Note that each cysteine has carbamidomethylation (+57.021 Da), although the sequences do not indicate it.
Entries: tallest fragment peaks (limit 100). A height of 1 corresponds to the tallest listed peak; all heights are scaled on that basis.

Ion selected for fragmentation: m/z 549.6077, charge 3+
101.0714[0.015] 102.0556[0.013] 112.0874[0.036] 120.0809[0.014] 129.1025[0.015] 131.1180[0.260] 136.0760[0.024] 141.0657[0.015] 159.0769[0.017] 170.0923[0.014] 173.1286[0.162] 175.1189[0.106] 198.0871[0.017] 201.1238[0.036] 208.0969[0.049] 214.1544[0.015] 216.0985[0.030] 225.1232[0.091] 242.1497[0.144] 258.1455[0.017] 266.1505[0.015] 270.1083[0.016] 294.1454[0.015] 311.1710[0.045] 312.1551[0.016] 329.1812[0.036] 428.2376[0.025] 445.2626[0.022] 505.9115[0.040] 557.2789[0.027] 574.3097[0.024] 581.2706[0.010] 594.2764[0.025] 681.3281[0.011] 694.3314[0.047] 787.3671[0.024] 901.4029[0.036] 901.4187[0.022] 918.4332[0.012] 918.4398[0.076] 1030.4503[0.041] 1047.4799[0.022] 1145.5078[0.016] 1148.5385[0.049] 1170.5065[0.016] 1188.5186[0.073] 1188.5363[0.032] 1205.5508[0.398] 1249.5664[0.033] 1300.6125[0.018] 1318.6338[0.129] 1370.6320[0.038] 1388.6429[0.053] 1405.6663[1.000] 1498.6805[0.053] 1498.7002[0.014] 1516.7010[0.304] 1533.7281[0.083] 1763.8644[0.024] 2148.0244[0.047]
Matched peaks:
175.1189 → y1
445.2626 → y3
574.3097 → y4
918.4398 → y7
1047.4799 → y8
1148.5385 → y9
1205.5508 → y10
1318.6338 → y11
1405.6663 → y12
1533.7281 → y13
242.1497 → b2
329.1812 → b3
428.2376 → y3-NH3
557.2789 → y4-NH3
787.3671 → y6-NH3
901.4187 → y7-NH3
1030.4503 → y8-NH3
1188.5186 → y10-NH3
594.2764 → y10-H2O 2+
1300.6125 → y11-H2O
1388.6429 → y12-NH3
694.3314 → y12-H2O 2+
1516.7010 → y13-NH3
225.1232 → b2-NH3
311.1710 → b3-H2O
312.1551 → b3-NH3
214.1544 → a2
141.0657 → int(GT-H2O)
159.0769 → int(GT)
173.1286 → int(SI-CO)
198.0871 → int(QS-H2O)
201.1238 → int(SI)
216.0985 → int(QS)
258.1455 → int(SIG)
101.0714 → Imm-Q
102.0556 → Imm-E
112.0874 → Imm-R-NH3
Proposed peptide: LQSIGTENTEENRR, 99%
Mods: none; Molecular formula: C65H111N23O27; Theoretical neutral mass: 1645.8020 Da; Mass error: -0.4 ppm; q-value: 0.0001; From protein: Fructose-bisphosphate aldolase A (ALDOA, P04075); Position in protein: 44-57; Protein's organism: Homo sapiens; Observed mass: 1645.801 Da

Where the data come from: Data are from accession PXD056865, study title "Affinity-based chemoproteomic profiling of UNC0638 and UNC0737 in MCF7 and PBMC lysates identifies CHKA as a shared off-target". Derived from Homo sapiens. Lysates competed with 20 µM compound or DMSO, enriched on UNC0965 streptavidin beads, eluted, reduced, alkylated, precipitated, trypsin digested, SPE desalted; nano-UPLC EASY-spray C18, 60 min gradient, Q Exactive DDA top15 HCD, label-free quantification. Recorded for this sample: strain: MCF7; material: whole cell lysate; extract: affinity pull-down on immobilised UNC0965 (biotinylated UNC0638). Peptides were produced with trypsin as the protease. Mass spectrometer: Q Exactive. Fragments with a clear isotope pattern were recalculated as singly charged ions.